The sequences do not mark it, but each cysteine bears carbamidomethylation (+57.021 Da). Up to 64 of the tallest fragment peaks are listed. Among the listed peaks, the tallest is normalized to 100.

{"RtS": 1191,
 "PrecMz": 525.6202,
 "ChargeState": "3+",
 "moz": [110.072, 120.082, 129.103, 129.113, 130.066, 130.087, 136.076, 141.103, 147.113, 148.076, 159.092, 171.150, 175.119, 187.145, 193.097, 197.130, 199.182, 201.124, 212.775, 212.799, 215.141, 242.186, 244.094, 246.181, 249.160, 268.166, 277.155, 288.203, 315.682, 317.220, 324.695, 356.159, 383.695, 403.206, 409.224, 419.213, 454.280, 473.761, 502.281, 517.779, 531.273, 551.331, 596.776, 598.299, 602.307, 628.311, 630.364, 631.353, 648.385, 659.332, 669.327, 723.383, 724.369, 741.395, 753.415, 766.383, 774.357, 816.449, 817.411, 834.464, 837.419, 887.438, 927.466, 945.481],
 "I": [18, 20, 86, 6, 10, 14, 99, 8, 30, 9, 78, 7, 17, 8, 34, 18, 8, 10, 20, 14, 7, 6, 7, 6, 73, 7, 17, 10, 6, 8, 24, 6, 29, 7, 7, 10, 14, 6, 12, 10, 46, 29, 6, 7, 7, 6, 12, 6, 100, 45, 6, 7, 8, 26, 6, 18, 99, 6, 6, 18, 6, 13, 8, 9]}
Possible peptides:
#1 LKGEQGQWPPHAVK 0.99
Mods: none; Intensity explained: 41%; Bond coverage: 8 of 13
Matched peaks:
| m/z | ion |
|---|---|
| 110.072 | immonium H |
| 129.103 | y1-H2O |
| 130.087 | y1-NH3 |
| 141.103 | b3-H2O++ |
| 147.113 | y1 |
| 159.092 | immonium W |
| 242.186 | b2 |
| 246.181 | y2 |
| 317.220 | y3 |
| 324.695 | y6++ |
| 403.206 | internal PPHA |
| 409.224 | y7-NH3++ |
| 454.280 | y4 |
| 502.281 | internal PPHAV |
| 551.331 | y5 |
| 631.353 | y6-NH3 |
| 648.385 | y6 |
| 723.383 | b7-H2O |
| 724.369 | b7-NH3 |
| 741.395 | b7 |
| 834.464 | y7 |
| 927.466 | b8 |
Another precursor seems to contribute: YLDGAPVCR, 2+, precursor 525.76. Ions: y1 175.119, b2 277.155, y4 531.273, y5 602.307, y6 659.332, y7 774.357, y8 887.438

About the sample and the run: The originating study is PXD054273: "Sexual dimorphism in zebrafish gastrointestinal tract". Derived from Danio rerio. Digestion was done with trypsin. Mass spectrometer: Q Exactive HF. Fragmentation method: HCD.